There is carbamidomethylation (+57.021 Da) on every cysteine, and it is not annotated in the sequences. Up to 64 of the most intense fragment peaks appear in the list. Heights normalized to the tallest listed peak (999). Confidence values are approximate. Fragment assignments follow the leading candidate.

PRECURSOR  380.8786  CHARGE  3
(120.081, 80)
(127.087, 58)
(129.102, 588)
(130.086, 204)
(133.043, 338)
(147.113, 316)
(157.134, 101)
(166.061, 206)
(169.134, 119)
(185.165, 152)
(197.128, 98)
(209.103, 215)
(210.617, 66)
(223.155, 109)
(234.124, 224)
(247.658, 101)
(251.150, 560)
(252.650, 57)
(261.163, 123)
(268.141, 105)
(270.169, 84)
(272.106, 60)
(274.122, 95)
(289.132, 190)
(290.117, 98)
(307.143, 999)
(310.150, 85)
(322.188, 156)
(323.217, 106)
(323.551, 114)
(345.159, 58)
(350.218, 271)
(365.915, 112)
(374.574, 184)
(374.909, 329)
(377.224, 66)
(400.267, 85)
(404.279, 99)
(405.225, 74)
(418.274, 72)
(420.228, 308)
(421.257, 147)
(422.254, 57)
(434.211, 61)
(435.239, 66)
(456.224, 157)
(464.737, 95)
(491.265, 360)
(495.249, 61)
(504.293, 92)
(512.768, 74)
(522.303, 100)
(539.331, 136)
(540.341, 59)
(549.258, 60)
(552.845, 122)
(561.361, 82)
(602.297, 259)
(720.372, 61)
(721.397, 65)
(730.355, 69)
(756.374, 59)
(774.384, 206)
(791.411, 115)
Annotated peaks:
147.11: y1+
307.14: y2+
420.23: y3+
210.62: y3++
491.27: y4+
720.37: y6+
791.41: y7+
464.74: y8++
350.22: b3+
421.26: b4+
522.30: b5+
721.40: b7+
129.10: y1-H2O+
130.09: y1-NH3+
289.13: y2-H2O+
290.12: y2-NH3+
602.30: y5-NH3+
774.38: y7-NH3+
456.22: y8-NH3++
512.77: y9-NH3++
504.29: b5-H2O+
252.65: b5-H2O++
185.17: a2+
209.10: int HA
223.16: int LH-CO
251.15: int LH
274.12: int IC
310.15: int HAT
322.19: int LHA
345.16: int AIC
133.04: imm C(cam)
Rank 1: VLHATQAICK [very strong]
Modifications: only the fixed ones; Calculated monoisotopic mass: 1139.6121 Da; Mass error: +1.6 ppm; Backbone bonds with an ion: 8 of 9; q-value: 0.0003; Source protein: Probable splicing factor, arginine/serine-rich 7 (LOC113503821, A0A7E5WLV7); Position in protein: 240-249

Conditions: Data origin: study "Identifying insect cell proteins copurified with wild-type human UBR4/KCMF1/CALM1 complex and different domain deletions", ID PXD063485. The sample is from Trichoplusia ni. Conditions of this sample: strain: High Five cells; material: purified recombinant human UBR4/KCMF1/CALM1 complex with copurified insect proteins; extract: HisTrap affinity and size-exclusion purification. The peptides result from digestion with trypsin. Run on Orbitrap Exploris 480, fragmented with HCD.